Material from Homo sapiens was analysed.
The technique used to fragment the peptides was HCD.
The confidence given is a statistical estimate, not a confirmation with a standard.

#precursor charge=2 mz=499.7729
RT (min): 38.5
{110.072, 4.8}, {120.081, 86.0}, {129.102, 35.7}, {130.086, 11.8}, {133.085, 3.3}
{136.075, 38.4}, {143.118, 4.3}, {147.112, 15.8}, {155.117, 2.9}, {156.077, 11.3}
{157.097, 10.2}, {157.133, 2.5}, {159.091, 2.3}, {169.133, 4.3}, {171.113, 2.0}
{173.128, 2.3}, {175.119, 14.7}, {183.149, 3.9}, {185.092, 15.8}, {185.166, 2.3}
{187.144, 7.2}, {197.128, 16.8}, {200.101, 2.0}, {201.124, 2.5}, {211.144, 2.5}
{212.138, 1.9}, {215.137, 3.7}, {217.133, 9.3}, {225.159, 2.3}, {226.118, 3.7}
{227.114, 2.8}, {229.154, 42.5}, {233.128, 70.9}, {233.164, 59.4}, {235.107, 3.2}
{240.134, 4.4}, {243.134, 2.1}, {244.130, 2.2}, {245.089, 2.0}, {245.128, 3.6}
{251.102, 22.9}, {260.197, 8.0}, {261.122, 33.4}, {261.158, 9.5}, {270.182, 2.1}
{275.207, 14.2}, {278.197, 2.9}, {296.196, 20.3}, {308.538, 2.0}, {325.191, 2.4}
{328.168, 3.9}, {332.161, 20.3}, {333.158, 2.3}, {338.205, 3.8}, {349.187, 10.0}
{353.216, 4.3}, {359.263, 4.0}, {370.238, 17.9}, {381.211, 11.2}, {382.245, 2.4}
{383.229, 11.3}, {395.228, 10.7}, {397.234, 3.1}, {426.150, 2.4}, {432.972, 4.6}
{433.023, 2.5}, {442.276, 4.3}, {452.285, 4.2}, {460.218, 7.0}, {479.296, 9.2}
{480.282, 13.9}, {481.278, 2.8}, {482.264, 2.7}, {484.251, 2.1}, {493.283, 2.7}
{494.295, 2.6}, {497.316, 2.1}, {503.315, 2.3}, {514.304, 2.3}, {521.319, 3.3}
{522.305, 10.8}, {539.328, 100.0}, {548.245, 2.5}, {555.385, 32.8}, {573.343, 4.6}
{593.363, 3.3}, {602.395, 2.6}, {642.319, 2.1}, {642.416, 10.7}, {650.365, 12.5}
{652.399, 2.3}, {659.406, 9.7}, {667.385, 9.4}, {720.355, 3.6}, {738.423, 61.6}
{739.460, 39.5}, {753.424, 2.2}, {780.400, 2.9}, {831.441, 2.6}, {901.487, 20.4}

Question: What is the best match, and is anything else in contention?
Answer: PYAQPPLGR
Reliability: high

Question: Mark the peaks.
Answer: y_1 at 175.119 | y_4 at 442.276 | y_5 at 539.328 | y_6 at 667.385 | y_7 at 738.423 | y_8 at 901.487 | b_2 at 261.122 | b_3 at 332.161 | b_4 at 460.218 | y_5-NH3 at 522.305 | y_6-NH3 at 650.365 | a_2 at 233.128 | Y immonium at 136.075

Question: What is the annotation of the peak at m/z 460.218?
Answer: m/z 460.218, ion b_4, the first 4 residues (PYAQ), charge 1+.

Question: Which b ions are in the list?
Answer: b2, b3 and b4.

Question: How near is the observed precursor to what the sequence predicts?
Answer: Error in ppm: -3.3 (calculated m/z 499.7745).